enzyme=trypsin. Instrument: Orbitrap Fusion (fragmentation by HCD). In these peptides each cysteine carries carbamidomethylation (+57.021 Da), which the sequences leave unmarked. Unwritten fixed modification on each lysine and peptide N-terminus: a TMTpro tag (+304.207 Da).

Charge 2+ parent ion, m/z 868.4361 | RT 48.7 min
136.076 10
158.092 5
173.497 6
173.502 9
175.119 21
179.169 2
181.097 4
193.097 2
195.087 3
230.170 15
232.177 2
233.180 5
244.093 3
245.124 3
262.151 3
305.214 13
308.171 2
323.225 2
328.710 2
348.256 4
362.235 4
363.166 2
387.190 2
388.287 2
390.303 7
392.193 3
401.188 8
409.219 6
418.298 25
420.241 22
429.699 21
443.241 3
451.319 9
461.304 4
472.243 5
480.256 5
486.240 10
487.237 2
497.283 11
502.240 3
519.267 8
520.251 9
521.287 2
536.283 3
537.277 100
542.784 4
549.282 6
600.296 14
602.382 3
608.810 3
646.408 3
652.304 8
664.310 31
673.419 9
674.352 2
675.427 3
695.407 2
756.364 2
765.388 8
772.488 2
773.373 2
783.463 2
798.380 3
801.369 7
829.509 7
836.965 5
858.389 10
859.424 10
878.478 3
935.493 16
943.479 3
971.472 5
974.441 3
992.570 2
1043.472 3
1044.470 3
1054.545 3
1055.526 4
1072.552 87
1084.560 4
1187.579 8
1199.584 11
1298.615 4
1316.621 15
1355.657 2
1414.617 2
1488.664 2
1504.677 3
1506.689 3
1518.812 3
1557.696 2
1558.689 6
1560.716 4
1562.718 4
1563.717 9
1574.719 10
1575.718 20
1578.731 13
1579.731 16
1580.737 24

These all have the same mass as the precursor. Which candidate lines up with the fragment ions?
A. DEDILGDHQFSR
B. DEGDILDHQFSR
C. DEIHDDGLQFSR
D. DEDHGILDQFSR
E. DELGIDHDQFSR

Answer: D

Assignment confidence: 90%
Marked peaks: 158.092 = y_1-17, 175.119 = y_1, 195.087 = HG internal, 244.093 = DQ internal, 245.124 = y_2-17, 262.151 = y_2, 305.214 = cleaved tag, 308.171 = HGI internal, 363.166 = QFS internal, 392.193 = y_3-17, 409.219 = y_3, 420.241 = b_1, 486.240 = b_6^2, 519.267 = y_4-18, 520.251 = y_4-17, 521.287 = a_2, 537.277 = y_4, 542.784 = b_7^2, 549.282 = b_2, 600.296 = b_8^2, 652.304 = y_5, 664.310 = b_3, 765.388 = y_6, 773.373 = a_4, 801.369 = b_4, 858.389 = b_5, 859.424 = p-18^2, 878.478 = y_7, 935.493 = y_8, 943.479 = a_6, 971.472 = b_6, 1054.545 = y_9-18, 1055.526 = y_9-17, 1072.552 = y_9, 1084.560 = b_7, 1187.579 = y_10, 1199.584 = b_8, 1298.615 = y_11-18, 1316.621 = y_11